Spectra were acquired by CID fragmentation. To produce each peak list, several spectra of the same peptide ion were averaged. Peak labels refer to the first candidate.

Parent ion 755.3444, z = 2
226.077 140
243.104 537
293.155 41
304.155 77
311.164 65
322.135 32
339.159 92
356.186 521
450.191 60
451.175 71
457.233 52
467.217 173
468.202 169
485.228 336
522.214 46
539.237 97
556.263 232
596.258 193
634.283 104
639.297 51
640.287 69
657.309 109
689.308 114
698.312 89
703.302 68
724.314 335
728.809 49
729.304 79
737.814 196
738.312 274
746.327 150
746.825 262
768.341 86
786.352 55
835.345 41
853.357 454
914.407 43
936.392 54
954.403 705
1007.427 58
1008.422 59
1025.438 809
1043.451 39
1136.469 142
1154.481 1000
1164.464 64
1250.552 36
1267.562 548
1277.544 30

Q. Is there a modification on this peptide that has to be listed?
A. The answer is no.

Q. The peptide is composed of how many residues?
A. Residues: 12.

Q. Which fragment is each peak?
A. 304.155 [y2], 467.217 [y3], 596.258 [y4], 724.314 [y5], 853.357 [y6], 954.403 [y7], 1025.438 [y8], 1154.481 [y9], 1267.562 [y10], 634.283 [y10++], 698.312 [y11++], 243.104 [b2], 356.186 [b3], 485.228 [b4], 556.263 [b5], 657.309 [b6], 786.352 [b7], 914.407 [b8], 1043.451 [b9], 450.191 [y3-NH3], 835.345 [y6-H2O], 936.392 [y7-H2O], 1007.427 [y8-H2O], 1008.422 [y8-NH3], 1136.469 [y9-H2O], 689.308 [y11-H2O++], 226.077 [b2-NH3], 339.159 [b3-NH3], 468.202 [b4-NH3], 539.237 [b5-NH3], 639.297 [b6-H2O], 640.287 [b6-NH3], 768.341 [b7-H2O], 457.233 [a4], 746.327 [parent-H2O++], 746.825 [parent-NH3++]

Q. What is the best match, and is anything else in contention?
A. NQIEATEQEYER
Estimated probability: 0.99
Alternative assignments: n/a